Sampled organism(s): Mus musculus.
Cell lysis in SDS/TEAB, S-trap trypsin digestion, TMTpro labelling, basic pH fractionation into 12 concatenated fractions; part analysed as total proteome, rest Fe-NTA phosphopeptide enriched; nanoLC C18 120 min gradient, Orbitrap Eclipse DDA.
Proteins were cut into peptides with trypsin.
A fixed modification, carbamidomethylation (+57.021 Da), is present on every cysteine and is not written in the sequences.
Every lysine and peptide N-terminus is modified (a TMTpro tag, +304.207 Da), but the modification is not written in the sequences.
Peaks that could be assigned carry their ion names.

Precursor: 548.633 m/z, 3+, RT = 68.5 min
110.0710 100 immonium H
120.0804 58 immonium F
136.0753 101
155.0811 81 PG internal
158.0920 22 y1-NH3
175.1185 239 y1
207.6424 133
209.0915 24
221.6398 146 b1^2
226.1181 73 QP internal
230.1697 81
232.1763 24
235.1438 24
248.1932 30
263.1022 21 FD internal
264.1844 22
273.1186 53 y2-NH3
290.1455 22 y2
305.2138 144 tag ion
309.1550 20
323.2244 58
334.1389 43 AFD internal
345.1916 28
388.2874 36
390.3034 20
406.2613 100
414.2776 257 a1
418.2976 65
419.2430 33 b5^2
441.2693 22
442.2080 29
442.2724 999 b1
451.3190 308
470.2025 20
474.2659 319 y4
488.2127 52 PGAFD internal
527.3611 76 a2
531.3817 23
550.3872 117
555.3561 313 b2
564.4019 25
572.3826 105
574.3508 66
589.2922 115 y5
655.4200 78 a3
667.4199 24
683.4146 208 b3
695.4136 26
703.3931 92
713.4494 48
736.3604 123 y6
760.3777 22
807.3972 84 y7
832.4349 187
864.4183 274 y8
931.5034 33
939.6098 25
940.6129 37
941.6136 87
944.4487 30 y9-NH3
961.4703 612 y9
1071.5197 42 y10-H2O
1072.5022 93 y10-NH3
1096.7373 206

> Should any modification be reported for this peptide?
Modifications to report: none.

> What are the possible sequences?
HIQPGAFDALDR - 99%

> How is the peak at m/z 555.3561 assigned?
The identity of the m/z 555.3561 peak is b2: the first 2 residues (HI), charge 1+.

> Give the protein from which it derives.
Vasorin (Vasn, Q9CZT5), residues 139 to 150.

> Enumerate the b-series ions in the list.
b1, b2, b3 and b5.

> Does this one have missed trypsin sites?
None.